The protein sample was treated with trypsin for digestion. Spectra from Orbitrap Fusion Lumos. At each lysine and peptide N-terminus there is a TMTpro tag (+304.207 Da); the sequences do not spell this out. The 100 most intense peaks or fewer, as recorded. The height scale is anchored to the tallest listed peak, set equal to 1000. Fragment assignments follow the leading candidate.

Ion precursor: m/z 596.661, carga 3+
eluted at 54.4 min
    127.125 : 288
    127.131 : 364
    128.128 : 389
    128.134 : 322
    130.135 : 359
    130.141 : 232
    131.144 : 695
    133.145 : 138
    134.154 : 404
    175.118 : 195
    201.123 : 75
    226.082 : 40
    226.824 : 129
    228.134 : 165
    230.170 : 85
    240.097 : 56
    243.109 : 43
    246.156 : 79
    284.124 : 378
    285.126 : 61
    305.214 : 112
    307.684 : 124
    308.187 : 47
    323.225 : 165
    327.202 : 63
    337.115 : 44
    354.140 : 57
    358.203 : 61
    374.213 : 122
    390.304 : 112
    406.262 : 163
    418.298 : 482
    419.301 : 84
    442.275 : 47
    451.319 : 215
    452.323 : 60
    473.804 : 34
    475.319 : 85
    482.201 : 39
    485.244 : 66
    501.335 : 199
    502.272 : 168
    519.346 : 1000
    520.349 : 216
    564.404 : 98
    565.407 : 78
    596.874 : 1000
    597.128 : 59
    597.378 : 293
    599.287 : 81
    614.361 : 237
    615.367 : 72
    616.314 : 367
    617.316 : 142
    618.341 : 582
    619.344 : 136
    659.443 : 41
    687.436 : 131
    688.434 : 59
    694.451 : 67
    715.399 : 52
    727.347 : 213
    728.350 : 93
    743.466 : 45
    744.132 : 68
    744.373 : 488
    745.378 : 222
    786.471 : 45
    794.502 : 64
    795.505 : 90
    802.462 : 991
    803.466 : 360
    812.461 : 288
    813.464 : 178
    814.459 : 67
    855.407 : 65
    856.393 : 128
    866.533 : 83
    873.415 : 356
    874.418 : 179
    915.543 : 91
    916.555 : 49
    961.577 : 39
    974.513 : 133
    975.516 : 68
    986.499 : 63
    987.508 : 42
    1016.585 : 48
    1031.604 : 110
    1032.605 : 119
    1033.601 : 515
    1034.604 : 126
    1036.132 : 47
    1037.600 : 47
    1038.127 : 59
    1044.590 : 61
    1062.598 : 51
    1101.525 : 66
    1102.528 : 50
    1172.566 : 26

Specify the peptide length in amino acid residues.
13 residues long.

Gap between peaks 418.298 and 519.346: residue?
The residue matching the gap of 101.048 is threonine (T), residue mass 101.048.

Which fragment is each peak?
- 519.35: b2
- 802.46: b5
- 131.14: reporter ion
- 744.37: y6
- 418.30: b1
- 134.15: reporter ion
- 128.13: reporter ion
- 284.12: internal-PAD
- 616.31: y5
- 127.13: reporter ion
- 803.47: b5 13C
- 130.14: reporter ion
- 873.42: y7
- 128.13: reporter ion
- 127.13: reporter ion
- 130.14: reporter ion
- 745.38: y6 13C
- 520.35: b2 13C
- 727.35: y6-NH3
- 501.34: b2-H2O
- 175.12: y1
- 874.42: y7 13C
- 502.27: y4
- 617.32: y5 13C
- 133.15: reporter ion
- 687.44: b4
- 856.39: y7-NH3
- 374.21: y3
- 305.21: intact tag
- 390.30: a1
- 728.35: y6-NH3 13C
- 915.54: b6
- 419.30: b1 13C
- 599.29: y5-NH3
- 246.16: y2
- 485.24: y4-NH3
- 1101.53: y9
- 855.41: y7-H2O
- 986.50: y8
- 1044.59: b7
- 285.13: internal-PAD 13C
- 688.43: b4 13C
- 1102.53: y9 13C
- 243.11: internal-QN
- 987.51: y8 13C
- 659.44: a4
- 1172.57: y10

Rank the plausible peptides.
ITPADLEQNQQAR (highly likely)